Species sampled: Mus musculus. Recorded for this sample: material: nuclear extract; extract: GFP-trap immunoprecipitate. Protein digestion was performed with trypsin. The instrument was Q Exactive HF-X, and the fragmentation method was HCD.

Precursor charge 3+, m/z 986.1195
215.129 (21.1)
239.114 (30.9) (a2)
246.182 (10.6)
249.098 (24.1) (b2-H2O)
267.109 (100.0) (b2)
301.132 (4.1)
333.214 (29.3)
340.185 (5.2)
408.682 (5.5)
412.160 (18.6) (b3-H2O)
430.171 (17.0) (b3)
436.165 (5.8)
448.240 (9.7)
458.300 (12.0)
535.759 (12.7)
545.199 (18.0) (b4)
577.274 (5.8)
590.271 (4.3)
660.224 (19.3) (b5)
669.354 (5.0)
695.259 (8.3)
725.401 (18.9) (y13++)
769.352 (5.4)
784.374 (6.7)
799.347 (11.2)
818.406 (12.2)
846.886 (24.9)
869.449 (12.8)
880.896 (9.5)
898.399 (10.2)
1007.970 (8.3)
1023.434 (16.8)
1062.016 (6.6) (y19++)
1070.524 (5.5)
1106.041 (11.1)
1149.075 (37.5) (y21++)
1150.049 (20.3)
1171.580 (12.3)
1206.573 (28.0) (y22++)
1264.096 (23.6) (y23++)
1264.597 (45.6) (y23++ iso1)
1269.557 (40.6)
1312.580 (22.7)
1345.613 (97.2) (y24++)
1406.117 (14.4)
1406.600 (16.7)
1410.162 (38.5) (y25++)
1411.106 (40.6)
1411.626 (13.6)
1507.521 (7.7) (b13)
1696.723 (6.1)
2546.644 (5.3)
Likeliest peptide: HEYDDSSEEQSAEIRGQLQSHGVQAR
Conf.: fairly confident
Modified residues: none | Chemical formula: C120H186N40O48 | Monoisotopic mass: 2955.3343 Da | Mass error: +0.8 ppm | Intensity explained: 53% | Cleavages seen: 7 of 25 | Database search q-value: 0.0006 | Measured neutral mass: 2955.337 Da